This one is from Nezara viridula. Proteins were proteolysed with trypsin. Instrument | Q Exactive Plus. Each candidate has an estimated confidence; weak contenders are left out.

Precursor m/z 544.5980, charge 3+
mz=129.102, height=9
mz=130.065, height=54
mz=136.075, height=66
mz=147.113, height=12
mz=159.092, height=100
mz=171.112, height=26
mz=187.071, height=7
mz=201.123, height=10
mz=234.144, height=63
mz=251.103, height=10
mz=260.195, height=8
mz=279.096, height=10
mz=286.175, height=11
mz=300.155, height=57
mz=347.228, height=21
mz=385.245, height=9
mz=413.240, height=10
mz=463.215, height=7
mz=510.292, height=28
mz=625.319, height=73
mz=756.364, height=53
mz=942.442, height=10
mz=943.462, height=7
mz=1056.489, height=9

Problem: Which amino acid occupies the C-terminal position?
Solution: K, that is, lysine.

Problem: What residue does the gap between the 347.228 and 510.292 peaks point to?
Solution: The peaks are 163.064 apart, matching tyrosine (Y) with residue mass 163.063.

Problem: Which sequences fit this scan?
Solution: {"LGEIYNWMDYLSK": "99%"}

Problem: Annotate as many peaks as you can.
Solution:
ion	m/z
y1-H2O	129.102
imm(Y)	136.075
y1	147.113
imm(W)	159.092
b2	171.112
internal-GE	187.071
internal-LS	201.123
y2	234.144
internal-DY-CO	251.103
internal-DY	279.096
b3	300.155
y3	347.228
a4	385.245
b4	413.240
y7-NH3(2+)	463.215
y4	510.292
y5	625.319
y6	756.364
y7	942.442
y8	1056.489

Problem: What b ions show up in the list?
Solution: b2, b3 and b4.

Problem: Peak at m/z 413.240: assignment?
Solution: That's b4 at m/z 413.240, in other words the first 4 residues (LGEI), charge 1+.

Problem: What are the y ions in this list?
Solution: y1, y2, y3, y4, y5, y6, y7 and y8.

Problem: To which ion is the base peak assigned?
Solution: Ion imm(W) is the peak at m/z 159.092: the immonium ion of tryptophan.